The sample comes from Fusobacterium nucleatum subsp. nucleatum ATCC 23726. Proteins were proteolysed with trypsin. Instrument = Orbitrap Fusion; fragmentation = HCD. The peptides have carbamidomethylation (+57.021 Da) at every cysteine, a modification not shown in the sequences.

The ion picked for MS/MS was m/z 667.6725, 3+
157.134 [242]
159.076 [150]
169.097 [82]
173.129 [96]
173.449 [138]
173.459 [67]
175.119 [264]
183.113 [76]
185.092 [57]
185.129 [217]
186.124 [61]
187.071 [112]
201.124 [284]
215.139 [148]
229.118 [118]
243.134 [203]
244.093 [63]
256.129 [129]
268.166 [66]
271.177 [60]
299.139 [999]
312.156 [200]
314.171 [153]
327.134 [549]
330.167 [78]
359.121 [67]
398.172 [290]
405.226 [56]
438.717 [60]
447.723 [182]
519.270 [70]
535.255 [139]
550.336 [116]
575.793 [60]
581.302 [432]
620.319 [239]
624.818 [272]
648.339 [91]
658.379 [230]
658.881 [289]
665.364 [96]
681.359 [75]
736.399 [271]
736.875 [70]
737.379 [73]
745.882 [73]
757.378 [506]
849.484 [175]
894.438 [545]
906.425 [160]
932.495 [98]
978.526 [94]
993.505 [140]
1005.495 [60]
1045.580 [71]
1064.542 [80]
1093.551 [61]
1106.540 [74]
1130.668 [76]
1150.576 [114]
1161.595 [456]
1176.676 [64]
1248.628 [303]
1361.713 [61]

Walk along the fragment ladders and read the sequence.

A neutral mass of 1999.996 Da follows from the precursor at m/z 667.6725 with charge 3+.

Take water plus a proton (19.018) as the start and read the y series from the C-terminus:
y1 175.119: +156.101 = R
y? 519.270: +344.151 = a stretch of undetermined residues
y? 620.319: +101.049 = T
y? 757.378: +137.059 = H
y? 894.438: +137.060 = H
y? 993.505: +99.067 = V
y? 1064.542: +71.037 = A
y? 1161.595: +97.053 = P
y? 1248.628: +87.033 = S
y? 1361.713: +113.085 = L/I
Subtract the last y ion from the whole peptide (MH+): 639.29 = a stretch of undetermined residues

Reading from the N-terminal end, the b series starts at a proton (1.007):
b2 327.134: +326.127 = tentatively Y + Y
b3 398.172: +71.038 = A

Joining the ladders at b 398.172 and y 1361.713: 242.13 = a gap that fits E + L/I, or K + N (order open)

From these steps alone: <326.127>A<242.13>LSPAVHHT<344.151>R. Read L as L or I.

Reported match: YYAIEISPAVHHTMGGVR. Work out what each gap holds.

YY weighs 326.127, for the gap of 326.127.
IE weighs 242.127, for the gap of 242.13.
MGGV weighs 344.152, for the gap of 344.151.
The peptide's calculated mass is 1999.994 Da.

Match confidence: confident, 99%
Fragment annotation: 157.134 int(AI-28); 169.097 int(PA); 173.129 int(IS-28); 175.119 y1; 183.113 int(IS-18); 185.092 int(SP); 185.129 int(AI); 201.124 int(IS); 215.139 int(IE-28); 243.134 int(IE); 256.129 int(SPA); 268.166 int(PAV); 299.139 a2; 312.156 int(EIS-18); 314.171 int(AIE); 327.134 b2; 330.167 int(EIS); 398.172 b3; 405.226 int(PAVH); 438.717 y8-18^2; 447.723 y8^2; 519.270 y5; 581.302 y11^2; 620.319 y6; 624.818 y12^2; 681.359 y13^2; 736.875 y14-18^2; 737.379 y14-18^2 13C; 745.882 y14^2; 757.378 y7; 894.438 y8; 993.505 y9; 1064.542 y10; 1161.595 y11; 1248.628 y12; 1361.713 y13